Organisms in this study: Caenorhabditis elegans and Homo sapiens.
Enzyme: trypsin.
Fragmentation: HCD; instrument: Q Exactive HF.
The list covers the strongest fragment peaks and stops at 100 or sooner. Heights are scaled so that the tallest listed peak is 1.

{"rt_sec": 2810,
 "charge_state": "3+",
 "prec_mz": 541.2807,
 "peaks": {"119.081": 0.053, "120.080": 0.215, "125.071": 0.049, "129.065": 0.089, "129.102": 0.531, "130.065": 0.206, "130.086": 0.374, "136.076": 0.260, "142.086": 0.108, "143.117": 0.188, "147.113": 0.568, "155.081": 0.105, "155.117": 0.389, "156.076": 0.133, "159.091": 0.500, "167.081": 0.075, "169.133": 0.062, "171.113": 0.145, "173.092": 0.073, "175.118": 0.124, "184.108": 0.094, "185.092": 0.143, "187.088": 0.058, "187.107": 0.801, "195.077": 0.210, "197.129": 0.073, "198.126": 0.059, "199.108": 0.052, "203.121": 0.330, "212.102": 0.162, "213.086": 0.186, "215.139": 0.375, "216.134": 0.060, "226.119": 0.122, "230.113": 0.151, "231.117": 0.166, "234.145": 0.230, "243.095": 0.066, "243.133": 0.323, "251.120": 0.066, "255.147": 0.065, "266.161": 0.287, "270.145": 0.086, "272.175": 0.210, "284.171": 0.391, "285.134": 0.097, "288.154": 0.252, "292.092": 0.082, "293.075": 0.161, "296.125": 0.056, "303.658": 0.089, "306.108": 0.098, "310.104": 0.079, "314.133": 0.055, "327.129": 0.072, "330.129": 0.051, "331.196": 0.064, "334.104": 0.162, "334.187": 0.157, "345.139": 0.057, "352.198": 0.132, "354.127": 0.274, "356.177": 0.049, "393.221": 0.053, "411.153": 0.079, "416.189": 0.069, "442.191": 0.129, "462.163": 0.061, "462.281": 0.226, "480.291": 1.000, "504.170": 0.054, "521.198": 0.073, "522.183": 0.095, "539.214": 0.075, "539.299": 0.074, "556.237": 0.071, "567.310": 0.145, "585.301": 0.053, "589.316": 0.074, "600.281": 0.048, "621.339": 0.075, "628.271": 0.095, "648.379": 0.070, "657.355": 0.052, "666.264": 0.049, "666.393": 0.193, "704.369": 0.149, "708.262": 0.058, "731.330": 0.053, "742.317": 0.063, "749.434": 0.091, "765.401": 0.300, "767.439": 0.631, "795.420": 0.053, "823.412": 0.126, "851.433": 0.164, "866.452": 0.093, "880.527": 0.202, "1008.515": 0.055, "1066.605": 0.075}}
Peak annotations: y1-H2O (129.102) | y1-NH3 (130.086) | y1 (147.113) | imm(W) (159.091) | a2 (184.108) | b2-NH3 (195.077) | b2 (212.102) | y2-H2O (266.161) | y2 (284.171) | internal PDT-H2O (296.125) | b3-NH3 (310.104) | internal PDT (314.133) | b3 (327.129) | internal PVH (334.187) | internal DTQ (345.139) | b4-NH3 (411.153) | internal TQW (416.189) | internal PDTQ (442.191) | y4-H2O (462.281) | y4 (480.291) | b5-NH3 (539.214) | b5 (556.237) | y9-NH3 2+ (589.316) | internal PDTQW (628.271) | y5 (666.393) | b6 (742.317) | y6-H2O (749.434) | y6 (767.439) | y7 (880.527) | y8 (1066.605)
Match: NPDTQWITK[+58.0055]PVHK (moderate, 75%); else anything else (very low, 25%)